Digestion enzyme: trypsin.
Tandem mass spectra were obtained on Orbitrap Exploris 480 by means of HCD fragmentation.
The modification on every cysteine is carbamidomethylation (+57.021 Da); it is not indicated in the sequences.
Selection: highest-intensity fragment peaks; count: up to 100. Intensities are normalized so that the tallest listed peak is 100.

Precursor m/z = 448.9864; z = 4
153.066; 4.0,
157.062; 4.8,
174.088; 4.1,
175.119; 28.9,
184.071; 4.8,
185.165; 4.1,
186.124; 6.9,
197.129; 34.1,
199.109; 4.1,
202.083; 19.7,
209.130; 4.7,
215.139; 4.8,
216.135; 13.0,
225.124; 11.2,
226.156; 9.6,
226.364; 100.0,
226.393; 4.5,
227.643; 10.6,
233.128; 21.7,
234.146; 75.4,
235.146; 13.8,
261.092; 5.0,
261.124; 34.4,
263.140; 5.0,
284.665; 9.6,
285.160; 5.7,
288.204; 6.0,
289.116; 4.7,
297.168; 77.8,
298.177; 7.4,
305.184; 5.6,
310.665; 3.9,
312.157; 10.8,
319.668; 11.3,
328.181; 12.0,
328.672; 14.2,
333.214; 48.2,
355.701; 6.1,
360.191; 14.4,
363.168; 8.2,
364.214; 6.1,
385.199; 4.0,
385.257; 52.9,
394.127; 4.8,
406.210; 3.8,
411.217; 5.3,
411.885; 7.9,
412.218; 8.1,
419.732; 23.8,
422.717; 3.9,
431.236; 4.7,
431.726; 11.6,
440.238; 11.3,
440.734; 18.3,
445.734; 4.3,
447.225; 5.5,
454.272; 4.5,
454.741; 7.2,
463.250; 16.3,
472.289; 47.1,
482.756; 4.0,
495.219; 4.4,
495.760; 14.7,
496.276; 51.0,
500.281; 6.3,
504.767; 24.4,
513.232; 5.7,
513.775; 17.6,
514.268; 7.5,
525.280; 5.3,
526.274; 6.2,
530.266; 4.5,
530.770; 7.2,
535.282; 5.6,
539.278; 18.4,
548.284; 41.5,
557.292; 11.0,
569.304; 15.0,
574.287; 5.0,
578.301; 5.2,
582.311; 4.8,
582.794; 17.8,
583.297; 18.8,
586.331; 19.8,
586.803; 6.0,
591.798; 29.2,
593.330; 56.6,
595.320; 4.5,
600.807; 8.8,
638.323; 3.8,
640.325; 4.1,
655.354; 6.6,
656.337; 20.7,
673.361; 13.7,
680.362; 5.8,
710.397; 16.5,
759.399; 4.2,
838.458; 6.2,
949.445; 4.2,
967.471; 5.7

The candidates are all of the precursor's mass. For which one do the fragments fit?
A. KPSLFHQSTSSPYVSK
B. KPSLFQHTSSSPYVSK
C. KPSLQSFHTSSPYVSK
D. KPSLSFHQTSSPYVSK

Choice A, KPSLFHQSTSSPYVSK. b and y ions matched to peaks: 15 for A, 12 for B, 11 for C and 11 for D.

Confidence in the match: near certain, 99%
Peak assignments: 209.13 -> b2-NH3, 216.14 -> y2-H2O, 226.16 -> b2, 234.15 -> y2, 297.17 -> y5++, 298.18 -> int(PSL), 333.21 -> y3, 355.70 -> b6++, 360.19 -> int(PYV), 411.22 -> b7-NH3++, 419.73 -> b7++, 447.23 -> int(SPYV), 454.74 -> b8-NH3++, 463.25 -> b8++, 496.28 -> y4, 504.77 -> b9-H2O++, 513.78 -> b9++, 526.27 -> int(LFHQ), 548.28 -> b10-H2O++, 557.29 -> b10++, 591.80 -> b11-H2O++, 593.33 -> y5, 600.81 -> b11++, 640.33 -> b12-H2O++, 680.36 -> y6, 710.40 -> b6, 838.46 -> b7